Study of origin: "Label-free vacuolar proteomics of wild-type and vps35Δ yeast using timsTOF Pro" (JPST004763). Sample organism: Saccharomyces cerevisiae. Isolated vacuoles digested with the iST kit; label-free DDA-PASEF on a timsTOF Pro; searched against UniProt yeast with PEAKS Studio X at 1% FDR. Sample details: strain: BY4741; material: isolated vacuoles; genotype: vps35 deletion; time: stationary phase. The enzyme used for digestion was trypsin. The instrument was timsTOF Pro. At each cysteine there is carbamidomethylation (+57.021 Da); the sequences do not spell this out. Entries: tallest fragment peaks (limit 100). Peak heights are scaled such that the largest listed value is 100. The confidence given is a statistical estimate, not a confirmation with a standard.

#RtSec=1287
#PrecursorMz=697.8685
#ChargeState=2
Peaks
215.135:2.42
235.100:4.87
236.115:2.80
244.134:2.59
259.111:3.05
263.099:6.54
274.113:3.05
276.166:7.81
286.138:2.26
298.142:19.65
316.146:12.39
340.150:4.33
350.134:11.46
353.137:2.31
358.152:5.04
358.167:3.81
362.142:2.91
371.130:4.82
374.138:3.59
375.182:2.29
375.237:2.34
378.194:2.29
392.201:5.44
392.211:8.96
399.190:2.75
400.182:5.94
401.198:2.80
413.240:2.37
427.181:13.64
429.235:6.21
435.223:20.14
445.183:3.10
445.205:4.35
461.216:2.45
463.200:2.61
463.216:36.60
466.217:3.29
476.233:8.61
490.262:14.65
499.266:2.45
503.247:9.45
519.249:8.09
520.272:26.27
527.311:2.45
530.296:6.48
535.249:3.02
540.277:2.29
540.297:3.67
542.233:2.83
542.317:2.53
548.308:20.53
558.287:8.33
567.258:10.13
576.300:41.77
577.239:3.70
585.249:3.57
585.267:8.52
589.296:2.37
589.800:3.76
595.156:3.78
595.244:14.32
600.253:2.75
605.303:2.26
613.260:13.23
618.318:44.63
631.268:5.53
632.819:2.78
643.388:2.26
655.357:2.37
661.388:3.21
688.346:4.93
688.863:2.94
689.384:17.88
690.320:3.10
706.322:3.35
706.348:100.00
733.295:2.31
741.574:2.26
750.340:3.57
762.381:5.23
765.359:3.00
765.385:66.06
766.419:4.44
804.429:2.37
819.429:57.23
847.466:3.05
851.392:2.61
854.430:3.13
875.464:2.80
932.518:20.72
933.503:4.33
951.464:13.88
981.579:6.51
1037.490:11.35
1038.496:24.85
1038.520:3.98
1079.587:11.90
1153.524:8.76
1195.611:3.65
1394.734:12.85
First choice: LSDFLIWQASSK
Assignment confidence: confident
Chemical formula: C65H99N15O19
Monoisotopic mass: 1393.7242 Da
Matched intensity: 51%
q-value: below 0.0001
Peak identities:
392.211	y4
520.272	y5
706.348	y6
819.429	y7
932.518	y8
1079.587	y9
540.297	y9²⁺
316.146	b3
463.216	b4
576.300	b5
689.384	b6
875.464	b7
375.182	y4-NH3
503.247	y5-NH3
688.346	y6-H2O
589.296	y10-NH3²⁺
632.819	y11-NH3²⁺
298.142	b3-H2O
445.205	b4-H2O
558.287	b5-H2O
435.223	a4
548.308	a5
661.388	a6
847.466	a7
688.863	precursor-H2O²⁺
1394.734	precursor
263.099	internal DF
350.134	internal SDF
499.266	internal IWQA